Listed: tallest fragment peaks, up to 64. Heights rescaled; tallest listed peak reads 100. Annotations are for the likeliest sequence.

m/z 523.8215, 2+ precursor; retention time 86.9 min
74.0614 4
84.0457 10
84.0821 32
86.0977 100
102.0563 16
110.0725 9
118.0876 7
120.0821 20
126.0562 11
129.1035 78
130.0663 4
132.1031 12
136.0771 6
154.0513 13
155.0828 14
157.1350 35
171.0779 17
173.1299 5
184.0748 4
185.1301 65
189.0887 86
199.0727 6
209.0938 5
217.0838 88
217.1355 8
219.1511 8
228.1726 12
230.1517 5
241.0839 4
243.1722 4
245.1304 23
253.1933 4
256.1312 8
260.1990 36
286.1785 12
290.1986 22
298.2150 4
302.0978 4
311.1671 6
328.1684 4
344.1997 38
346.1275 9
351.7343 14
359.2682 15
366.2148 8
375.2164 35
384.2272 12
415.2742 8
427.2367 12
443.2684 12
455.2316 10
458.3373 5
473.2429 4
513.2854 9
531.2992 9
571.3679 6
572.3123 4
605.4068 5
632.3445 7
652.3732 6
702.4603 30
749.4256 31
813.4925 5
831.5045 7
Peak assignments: 118.0876 [y1 +V]; 652.3732 [y6]; 749.4256 [y7 +P]; 375.2164 [y7²⁺]; 185.1301 [b2 +AL]; 298.2150 [b3 +L]; 157.1350 [a2]; 256.1312 [internal PGT]; 384.2272 [internal PGTK]; 531.2992 [internal PGTKF]; 632.3445 [internal PGTKFT]; 74.0614 [imm T]; 84.0821 [imm K-NH3]; 86.0977 [imm L/I]; 120.0821 [imm F]
Shortlist:
1. ALLPGTKFTV, probability 99%
Calculated mass: 1045.6172 Da
Backbone bonds with an ion: 4 of 9
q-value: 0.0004
From protein: Sacsin (SACS, Q9NZJ4)
Protein positions: 3279-3288
Taxon: Homo sapiens
Observed mass: 1045.628 Da
Order taken from the database: A1-L2, G5-T9
Probable second peptide in the scan: SEEPFVVKL, 2+, precursor 524.29. Ions: 132.1031 [y1]; 217.0838 [b2]; 260.1990 [y2]; 346.1275 [b3]; 359.2682 [y3]; 458.3373 [y4]; 605.4068 [y5]; 702.4603 [y6]; 831.5045 [y7]

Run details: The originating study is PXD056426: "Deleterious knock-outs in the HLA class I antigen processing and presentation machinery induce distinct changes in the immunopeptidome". Organism: Homo sapiens. Sample conditions: strain: HAP1; material: cultured cells; extract: HLA class I immunopeptides (W6/32 immunoprecipitation). Protease: none. MS2 spectra: HCD, acquired on Q Exactive HF.